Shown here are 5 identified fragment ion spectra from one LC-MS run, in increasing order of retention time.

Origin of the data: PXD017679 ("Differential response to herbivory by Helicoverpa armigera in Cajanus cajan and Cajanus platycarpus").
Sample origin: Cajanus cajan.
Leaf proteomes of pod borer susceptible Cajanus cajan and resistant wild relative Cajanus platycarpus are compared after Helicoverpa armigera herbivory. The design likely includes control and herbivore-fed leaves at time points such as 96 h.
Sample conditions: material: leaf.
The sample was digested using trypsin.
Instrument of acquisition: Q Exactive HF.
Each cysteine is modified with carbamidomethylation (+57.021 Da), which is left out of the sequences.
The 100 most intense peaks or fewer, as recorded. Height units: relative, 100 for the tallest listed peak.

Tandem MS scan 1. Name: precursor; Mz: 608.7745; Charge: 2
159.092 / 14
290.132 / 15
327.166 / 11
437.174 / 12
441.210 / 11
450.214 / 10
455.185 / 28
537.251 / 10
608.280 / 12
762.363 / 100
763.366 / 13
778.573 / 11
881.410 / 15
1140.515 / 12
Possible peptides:
* WMHPQTSSDK - 90%
Modified residues: none
Share of listed intensity explained: 87%
Fragment matches:
159.092: immonium W
290.132: a2
327.166: int(PQT)
437.174: b3-H2O
441.210: y8-H2O 2+
450.214: y8 2+
455.185: b3
537.251: y5
762.363: y7
763.366: y7 13C
881.410: y8-H2O

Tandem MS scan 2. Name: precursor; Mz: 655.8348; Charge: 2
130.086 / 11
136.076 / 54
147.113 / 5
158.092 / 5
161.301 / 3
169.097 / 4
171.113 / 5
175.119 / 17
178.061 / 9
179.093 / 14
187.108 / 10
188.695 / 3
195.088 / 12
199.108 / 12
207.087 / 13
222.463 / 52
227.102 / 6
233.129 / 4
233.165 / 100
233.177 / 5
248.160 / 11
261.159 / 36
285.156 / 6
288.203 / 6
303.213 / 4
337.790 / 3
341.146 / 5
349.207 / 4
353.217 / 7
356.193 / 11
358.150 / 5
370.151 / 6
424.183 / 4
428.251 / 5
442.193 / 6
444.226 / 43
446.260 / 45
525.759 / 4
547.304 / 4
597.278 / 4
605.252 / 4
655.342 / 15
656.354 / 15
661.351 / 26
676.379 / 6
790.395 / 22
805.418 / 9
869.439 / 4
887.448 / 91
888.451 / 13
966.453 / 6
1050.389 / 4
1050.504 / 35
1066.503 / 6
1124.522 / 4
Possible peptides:
* FIYPENTPTTK - 99%
Modified residues: none
Share of listed intensity explained: 66%
Fragment matches:
130.086: y1-NH3
136.076: immonium Y
147.113: y1
171.113: int(TP-CO)
199.108: int(TP)
227.102: int(PE)
233.165: a2
248.160: y2
261.159: b2
341.146: int(PEN)
349.207: y3
428.251: y4-H2O
442.193: int(PENT)
444.226: y8 2+
446.260: y4
525.759: y9 2+
547.304: y5
661.351: y6
790.395: y7
869.439: y8-H2O
887.448: y8
888.451: y8 13C
1050.504: y9

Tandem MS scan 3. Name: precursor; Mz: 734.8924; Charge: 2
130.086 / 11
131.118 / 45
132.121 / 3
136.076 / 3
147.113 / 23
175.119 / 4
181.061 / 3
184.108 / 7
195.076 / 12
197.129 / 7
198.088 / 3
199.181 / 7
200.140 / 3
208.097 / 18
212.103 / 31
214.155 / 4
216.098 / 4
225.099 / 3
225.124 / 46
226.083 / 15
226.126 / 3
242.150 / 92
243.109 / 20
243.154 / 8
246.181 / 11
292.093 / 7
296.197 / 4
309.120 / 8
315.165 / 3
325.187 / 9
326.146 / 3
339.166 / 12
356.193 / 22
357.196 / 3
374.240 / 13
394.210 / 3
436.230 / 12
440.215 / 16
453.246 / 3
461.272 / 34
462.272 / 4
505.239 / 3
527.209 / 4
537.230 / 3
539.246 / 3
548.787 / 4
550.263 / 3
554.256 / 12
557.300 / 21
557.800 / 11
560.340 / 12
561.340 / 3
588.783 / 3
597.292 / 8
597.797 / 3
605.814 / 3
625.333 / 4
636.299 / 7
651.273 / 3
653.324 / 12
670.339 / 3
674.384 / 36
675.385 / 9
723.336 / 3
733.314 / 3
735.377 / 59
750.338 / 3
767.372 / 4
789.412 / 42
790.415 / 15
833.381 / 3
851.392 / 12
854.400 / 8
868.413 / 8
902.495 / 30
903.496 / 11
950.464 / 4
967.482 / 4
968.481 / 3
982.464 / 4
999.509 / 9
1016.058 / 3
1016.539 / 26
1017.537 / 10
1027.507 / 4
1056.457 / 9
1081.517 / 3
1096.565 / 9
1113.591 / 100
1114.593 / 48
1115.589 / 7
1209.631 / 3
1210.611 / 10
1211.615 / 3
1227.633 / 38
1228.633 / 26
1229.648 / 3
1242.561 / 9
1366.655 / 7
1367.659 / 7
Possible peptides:
* LQNPNLDNVSGAVK - 99%
Modified residues: none
Share of listed intensity explained: 71%
Fragment matches:
130.086: y1-NH3
147.113: y1
184.108: int(NP-CO)
198.088: int(SGA-H2O)
212.103: int(NP)
214.155: a2
216.098: int(SGA)
225.124: b2-NH3
226.126: b2-NH3 13C
242.150: b2
243.109: int(QN)
243.154: b2 13C
246.181: y2
315.165: int(VSGA)
325.187: int(PNL)
326.146: int(NPN)
339.166: b3-NH3
356.193: b3
357.196: b3 13C
374.240: y4
440.215: int(PNLD)
453.246: b4
461.272: y5
462.272: y5 13C
548.787: y11-NH3 2+
550.263: b5-NH3
554.256: int(PNLDN)
557.300: y11 2+
557.800: y11 2+ 13C
560.340: y6
561.340: y6 13C
653.324: int(PNLDNV)
674.384: y7
675.385: y7 13C
789.412: y8
790.415: y8 13C
902.495: y9
903.496: y9 13C
999.509: y10-NH3
1016.539: y10
1017.537: y10 13C
1096.565: y11-NH3
1113.591: y11
1114.593: y11 13C
1115.589: y11 13C2
1209.631: y12-H2O
1210.611: y12-NH3
1211.615: y12-NH3 13C
1227.633: y12
1228.633: y12 13C

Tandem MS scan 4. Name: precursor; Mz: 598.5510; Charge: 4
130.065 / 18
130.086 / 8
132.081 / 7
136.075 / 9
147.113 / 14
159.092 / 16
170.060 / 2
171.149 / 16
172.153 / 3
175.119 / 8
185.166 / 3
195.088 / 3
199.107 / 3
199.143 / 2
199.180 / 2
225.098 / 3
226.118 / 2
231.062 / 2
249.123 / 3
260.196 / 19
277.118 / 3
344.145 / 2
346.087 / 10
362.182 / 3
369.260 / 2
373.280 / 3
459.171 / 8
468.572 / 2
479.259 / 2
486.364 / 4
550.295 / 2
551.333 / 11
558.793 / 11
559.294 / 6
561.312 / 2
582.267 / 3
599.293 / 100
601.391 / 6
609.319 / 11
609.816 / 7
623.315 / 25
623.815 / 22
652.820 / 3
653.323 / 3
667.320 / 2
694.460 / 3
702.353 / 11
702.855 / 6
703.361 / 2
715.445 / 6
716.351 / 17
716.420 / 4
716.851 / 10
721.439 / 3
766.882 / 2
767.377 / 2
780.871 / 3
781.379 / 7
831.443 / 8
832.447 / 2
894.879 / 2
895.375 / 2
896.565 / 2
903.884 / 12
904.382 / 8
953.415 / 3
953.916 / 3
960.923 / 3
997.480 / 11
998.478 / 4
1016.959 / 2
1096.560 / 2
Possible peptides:
* VLRPESYRDEWEDDDLILK - 99%
Modified residues: none
Share of listed intensity explained: 41%
Fragment matches:
130.086: y1-NH3
136.075: immonium Y
147.113: y1
159.092: immonium W
185.166: a2
231.062: int(DD)
260.196: y2
344.145: int(DDL)
346.087: int(DDD)
369.260: b3
373.280: y3
459.171: int(DDDL)
486.364: y4
558.793: b9 2+
559.294: b9 2+ 13C
601.391: y5
623.315: b10 2+
623.815: b10 2+ 13C
716.351: b11 2+
716.420: y6
716.851: b11 2+ 13C
780.871: b12 2+
831.443: y7
832.447: y7 13C
953.415: b15 2+
953.916: b15 2+ 13C

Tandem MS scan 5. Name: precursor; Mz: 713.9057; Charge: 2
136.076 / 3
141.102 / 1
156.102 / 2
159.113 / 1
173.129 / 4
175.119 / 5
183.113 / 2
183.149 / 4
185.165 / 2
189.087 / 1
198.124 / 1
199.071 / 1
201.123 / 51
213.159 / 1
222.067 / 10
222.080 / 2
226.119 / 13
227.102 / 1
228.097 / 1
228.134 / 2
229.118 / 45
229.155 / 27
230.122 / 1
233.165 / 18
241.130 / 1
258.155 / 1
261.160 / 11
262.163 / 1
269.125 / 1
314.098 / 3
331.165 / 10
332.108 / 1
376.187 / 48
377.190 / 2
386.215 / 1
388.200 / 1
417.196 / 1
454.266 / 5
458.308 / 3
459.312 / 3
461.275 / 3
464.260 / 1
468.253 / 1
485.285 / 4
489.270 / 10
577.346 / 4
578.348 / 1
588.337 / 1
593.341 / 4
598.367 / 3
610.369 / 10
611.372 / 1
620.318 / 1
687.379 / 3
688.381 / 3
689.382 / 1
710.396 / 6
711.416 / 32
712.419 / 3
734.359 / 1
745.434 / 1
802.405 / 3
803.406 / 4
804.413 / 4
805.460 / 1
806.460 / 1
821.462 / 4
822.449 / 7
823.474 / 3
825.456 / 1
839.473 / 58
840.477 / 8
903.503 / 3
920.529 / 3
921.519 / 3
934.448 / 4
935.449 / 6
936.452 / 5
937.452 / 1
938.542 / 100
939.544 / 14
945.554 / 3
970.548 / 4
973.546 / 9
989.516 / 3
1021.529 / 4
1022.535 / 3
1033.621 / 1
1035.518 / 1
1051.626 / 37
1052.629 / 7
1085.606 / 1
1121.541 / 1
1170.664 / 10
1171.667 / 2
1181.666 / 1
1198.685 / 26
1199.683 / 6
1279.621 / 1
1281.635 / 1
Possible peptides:
* DIFIVQTRPQPL - 99%
Modified residues: none
Share of listed intensity explained: 79%
Fragment matches:
185.165: int(IV-CO)
198.124: int(PQ-CO)
201.123: a2
213.159: int(IV)
226.119: int(PQ)
228.134: int(VQ)
229.118: b2
229.155: y2
230.122: b2 13C
233.165: int(IF-CO)
258.155: int(TR)
261.160: int(IF)
262.163: int(IF) 13C
376.187: b3
377.190: b3 13C
386.215: int(QTR)
454.266: y4
461.275: a4
485.285: int(VQTR)
489.270: b4
588.337: b5
593.341: y5-NH3
610.369: y5
611.372: y5 13C
711.416: y6
712.419: y6 13C
821.462: y7-H2O
822.449: y7-NH3
839.473: y7
840.477: y7 13C
920.529: y8-H2O
921.519: y8-NH3
938.542: y8
939.544: y8 13C
945.554: a8
973.546: b8
1033.621: y9-H2O
1051.626: y9
1052.629: y9 13C
1181.666: y10-NH3
1198.685: y10
1199.683: y10 13C